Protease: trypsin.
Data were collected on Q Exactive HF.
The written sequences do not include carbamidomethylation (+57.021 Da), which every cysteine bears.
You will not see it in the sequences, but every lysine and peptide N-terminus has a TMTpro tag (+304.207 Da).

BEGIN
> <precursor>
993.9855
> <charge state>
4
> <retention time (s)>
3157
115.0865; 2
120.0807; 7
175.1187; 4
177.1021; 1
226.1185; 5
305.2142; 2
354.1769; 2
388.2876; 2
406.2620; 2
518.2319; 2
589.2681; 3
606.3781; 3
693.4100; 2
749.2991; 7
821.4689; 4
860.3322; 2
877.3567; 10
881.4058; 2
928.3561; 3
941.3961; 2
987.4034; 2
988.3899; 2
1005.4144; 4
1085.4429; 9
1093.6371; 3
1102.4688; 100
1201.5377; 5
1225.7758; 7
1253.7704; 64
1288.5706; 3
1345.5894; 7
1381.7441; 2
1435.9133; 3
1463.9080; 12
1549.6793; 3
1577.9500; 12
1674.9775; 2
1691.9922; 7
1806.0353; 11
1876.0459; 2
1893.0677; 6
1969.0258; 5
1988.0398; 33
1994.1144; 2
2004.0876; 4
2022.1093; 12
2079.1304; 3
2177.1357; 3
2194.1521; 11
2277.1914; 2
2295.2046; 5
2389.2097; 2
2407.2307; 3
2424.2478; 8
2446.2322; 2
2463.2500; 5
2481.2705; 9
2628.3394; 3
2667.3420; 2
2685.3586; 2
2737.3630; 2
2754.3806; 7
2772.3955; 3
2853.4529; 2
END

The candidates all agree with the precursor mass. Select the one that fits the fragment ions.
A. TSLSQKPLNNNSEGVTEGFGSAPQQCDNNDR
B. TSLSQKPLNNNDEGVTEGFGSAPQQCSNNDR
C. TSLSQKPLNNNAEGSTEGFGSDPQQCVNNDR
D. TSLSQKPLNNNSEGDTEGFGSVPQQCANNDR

Selected: D, TSLSQKPLNNNSEGDTEGFGSVPQQCANNDR.

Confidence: near certain, 99%
What each peak is:
m/z 1102.4688: y9
m/z 1253.7704: b6
m/z 2022.1093: b13
m/z 1463.9080: b8
m/z 1577.9500: b9
m/z 2194.1521: b15
m/z 1806.0353: b11
m/z 877.3567: y7
m/z 2481.2705: b18
m/z 1085.4429: y9-NH3
m/z 2424.2478: b17
m/z 1691.9922: b10
m/z 2754.3806: b21-H2O
m/z 1345.5894: y12
m/z 749.2991: y6
m/z 1225.7758: a6
m/z 120.0807: imm F
m/z 1893.0677: b12
m/z 1201.5377: y10
m/z 226.1185: PQ internal
m/z 2295.2046: b16
m/z 2463.2500: b18-H2O
m/z 2004.0876: b13-H2O
m/z 1005.4144: y8
m/z 175.1187: y1
m/z 821.4689: b5
m/z 2079.1304: b14
m/z 589.2681: y5
m/z 2177.1357: b15-NH3
m/z 2772.3955: b21
m/z 606.3781: b3
m/z 1288.5706: y11
m/z 2628.3394: b19
m/z 2407.2307: b17-NH3
m/z 1549.6793: y14
m/z 1435.9133: a8
m/z 305.2142: tag ion
m/z 518.2319: y4
m/z 354.1769: PQQ internal
m/z 2853.4529: b22-H2O
m/z 406.2620: b1
m/z 693.4100: b4
m/z 1674.9775: b10-NH3
m/z 2685.3586: b20
m/z 988.3899: y8-NH3
m/z 2277.1914: b16-H2O
m/z 1876.0459: b12-NH3
m/z 987.4034: y8-H2O
m/z 860.3322: y7-NH3
m/z 1994.1144: a13
m/z 2667.3420: b20-H2O